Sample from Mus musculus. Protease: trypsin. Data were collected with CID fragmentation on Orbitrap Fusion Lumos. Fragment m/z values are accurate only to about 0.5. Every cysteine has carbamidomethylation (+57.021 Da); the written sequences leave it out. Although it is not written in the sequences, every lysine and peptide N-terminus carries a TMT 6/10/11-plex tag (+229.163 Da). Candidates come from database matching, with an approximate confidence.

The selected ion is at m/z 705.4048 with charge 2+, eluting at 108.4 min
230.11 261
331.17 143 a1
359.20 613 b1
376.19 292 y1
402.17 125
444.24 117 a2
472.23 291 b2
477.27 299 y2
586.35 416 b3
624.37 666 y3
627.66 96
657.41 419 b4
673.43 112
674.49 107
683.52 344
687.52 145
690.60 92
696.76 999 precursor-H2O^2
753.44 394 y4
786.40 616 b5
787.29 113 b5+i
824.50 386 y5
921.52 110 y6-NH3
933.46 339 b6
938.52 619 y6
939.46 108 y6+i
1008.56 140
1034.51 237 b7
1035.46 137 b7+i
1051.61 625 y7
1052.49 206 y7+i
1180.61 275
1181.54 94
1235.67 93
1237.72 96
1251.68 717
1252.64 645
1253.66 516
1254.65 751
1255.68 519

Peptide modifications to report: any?
No reportable modification.

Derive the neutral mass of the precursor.
1408.795 Da, obtained as 2 × (m/z − 1.00728).

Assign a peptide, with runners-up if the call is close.
1. ELNAEFTK (99%)

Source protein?
Chitinase-3-like protein 1 (Chi3l1, Q61362), residues 165 to 172.